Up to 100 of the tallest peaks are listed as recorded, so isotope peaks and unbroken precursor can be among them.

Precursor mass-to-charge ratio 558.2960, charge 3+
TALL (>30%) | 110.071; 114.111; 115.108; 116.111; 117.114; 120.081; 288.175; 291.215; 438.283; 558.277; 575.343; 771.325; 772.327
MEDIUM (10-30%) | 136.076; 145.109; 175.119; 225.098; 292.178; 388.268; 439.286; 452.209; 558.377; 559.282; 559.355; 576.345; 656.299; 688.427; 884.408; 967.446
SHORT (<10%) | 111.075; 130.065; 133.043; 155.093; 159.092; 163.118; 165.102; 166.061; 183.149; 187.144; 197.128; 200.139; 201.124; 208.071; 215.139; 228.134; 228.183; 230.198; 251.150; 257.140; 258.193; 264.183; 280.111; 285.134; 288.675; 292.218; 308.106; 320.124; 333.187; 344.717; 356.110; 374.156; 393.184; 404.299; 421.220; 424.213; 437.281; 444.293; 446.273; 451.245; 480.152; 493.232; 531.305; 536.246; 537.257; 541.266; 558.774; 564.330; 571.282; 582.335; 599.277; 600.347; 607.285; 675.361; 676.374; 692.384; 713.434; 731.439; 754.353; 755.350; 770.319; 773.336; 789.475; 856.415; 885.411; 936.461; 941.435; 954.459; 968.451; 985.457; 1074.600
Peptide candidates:
1) (itraq4)-FC(cam)FGDITIHFK(itraq4): 0.99
PTMs: an iTRAQ 4-plex tag on the N-terminus, carbamidomethylation on C2 and an iTRAQ 4-plex tag on K11
Elemental formula: C74[13C]6H117N17[15N]2O18S
Error: -1.5 ppm
Matched intensity: 72%
Cleavages seen: 10 of 10
Protein match: PDZ domain-containing protein 8 (Pdzd8, B9EJ80)
Residues: 777-787
Peak identities: 291.215 y1+, 438.283 y2+, 575.343 y3+, 288.175 y3++, 688.427 y4+, 344.717 y4++, 789.475 y5+, 1074.600 y8+, 292.178 b1+, 452.209 b2+, 599.277 b3+, 656.299 b4+, 771.325 b5+, 884.408 b6+, 985.457 b7+, 967.446 b7-H2O+, 264.183 a1+, 424.213 a2+, 571.282 a3+, 856.415 a6+, 187.144 int. IT-CO, 197.128 int. IT-H2O, 215.139 int. IT, 251.150 int. IH, 257.140 int. HF-CO, 280.111 int. C(cam)F-CO, 285.134 int. HF, 308.106 int. C(cam)F, 320.124 int. FGD, 480.152 int. C(cam)FGD, 110.071 imm(H), 120.081 imm(F), 133.043 imm(C(cam)), 145.109 tag ion, 114.111 tag reporter, 115.108 tag reporter, 116.111 tag reporter, 117.114 tag reporter, 111.075 imm(H) isotope, 288.675 y3++ isotope, 292.218 y1+ isotope, 439.286 y2+ isotope, 576.345 y3+ isotope, 772.327 b5+ isotope, 773.336 b5+ 2nd isotope, 885.411 b6+ isotope, 968.451 b7-H2O+ isotope

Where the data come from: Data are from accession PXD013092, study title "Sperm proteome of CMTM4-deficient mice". The specimen is from Mus musculus. Sample conditions: material: sperm; itraq mix: Cmtm4 knockout and wild type. Proteolysis was carried out with trypsin. The spectra were recorded on Q Exactive.